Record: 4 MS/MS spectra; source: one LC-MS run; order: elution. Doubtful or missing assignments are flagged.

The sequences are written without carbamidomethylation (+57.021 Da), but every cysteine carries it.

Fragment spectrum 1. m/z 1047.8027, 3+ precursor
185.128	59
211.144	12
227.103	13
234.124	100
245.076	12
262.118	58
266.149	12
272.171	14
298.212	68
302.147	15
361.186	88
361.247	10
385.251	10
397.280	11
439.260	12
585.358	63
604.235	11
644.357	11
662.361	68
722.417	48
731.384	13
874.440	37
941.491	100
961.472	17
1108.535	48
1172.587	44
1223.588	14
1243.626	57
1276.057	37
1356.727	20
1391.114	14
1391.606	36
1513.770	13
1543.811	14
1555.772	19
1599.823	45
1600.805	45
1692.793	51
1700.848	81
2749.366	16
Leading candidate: NFVMVNLEDEEEPKDEDFSPDGGYIPR - 90%
Identified fragments:
ion	m/z
a2	234.124
b3	361.186
y6	662.361
b2	262.118
y15	1692.793
y10	1108.535
y22^2+	1276.057
y8	874.440
y24^2+ isotope	1391.606
y9	961.472
y24^2+	1391.114
y2	272.171
EP internal	227.103
y4-NH3^2+	266.149
IP internal	211.144
ED internal	245.076
y3	385.251

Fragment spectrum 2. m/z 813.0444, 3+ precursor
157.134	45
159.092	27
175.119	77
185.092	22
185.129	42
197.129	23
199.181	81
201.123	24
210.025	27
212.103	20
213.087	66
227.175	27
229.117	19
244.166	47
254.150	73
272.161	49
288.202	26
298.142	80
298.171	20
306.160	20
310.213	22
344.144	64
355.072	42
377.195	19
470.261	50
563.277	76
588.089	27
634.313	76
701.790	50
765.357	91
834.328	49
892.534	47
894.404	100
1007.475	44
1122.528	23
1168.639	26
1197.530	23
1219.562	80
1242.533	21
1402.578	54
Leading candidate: ALSLPAESYGNDPDIEMAWAMR - 99%
Identified fragments:
ion	m/z
y7	894.404
y6	765.357
PAE internal	298.142
y10	1219.562
y1	175.119
y4	563.277
y5	634.313
b3-H2O	254.150
DP internal	213.087
b3	272.161
a3	244.166
a2	157.134
y8	1007.475
b2	185.129
imm W	159.092
LS internal	201.123
DP-CO internal	185.092
y2	306.160
y3	377.195
DI internal	229.117

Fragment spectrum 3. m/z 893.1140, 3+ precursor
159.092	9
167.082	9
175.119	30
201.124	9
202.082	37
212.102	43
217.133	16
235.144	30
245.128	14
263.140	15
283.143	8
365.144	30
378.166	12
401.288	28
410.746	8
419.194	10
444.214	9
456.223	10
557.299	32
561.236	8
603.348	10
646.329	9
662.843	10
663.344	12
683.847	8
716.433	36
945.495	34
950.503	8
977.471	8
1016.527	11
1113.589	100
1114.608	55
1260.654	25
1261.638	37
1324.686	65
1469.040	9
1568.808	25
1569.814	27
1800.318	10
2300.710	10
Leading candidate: SNYVNVEFGVPFPNPANDLSDLLR - 90%
Identified fragments:
ion	m/z
y10	1113.589
y12	1324.686
PN internal	212.102
b2	202.082
y6	716.433
y8	945.495
y10^2+	557.299
YV-CO internal	235.144
y1	175.119
b3	365.144
y3	401.288
y14 isotope	1569.814
y14	1568.808
PF-CO internal	217.133
YV internal	263.140
PF internal	245.128
y12^2+ isotope	663.344
y9	1016.527
y12^2+	662.843
PFPN internal	456.223
y5	603.348
LS internal	201.124
NPA internal	283.143
b5-NH3	561.236

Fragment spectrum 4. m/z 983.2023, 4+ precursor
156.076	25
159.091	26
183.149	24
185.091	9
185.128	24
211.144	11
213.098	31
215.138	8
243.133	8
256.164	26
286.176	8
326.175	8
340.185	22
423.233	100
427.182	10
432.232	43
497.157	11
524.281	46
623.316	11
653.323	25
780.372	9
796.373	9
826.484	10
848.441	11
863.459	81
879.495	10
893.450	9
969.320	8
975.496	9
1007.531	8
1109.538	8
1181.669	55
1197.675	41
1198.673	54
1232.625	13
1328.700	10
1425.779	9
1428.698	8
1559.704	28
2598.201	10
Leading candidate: ALALTGNQGIEAAMDWLMEHEDDPDVDEPLETPLGH - 60%; something else - 40%
Identified fragments:
ion	m/z
y4	423.233
y8	863.459
y5	524.281
y8^2+	432.232
y2	213.098
imm W	159.091
b3	256.164
y6	653.323
y1	156.076
PL-CO internal	183.149
b2	185.128
EPL internal	340.185
HEDD internal	497.157
PL internal	211.144
DPDV internal	427.182
IE internal	243.133
LT internal	215.138
ALT internal	286.176

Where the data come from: Taxonomy: Homo sapiens. HEK-293 cell proteins digested for shotgun proteomics, peptides fractionated, analysed by LC-MS/MS on a Q Exactive at high resolution. The data were collected using HCD fragmentation.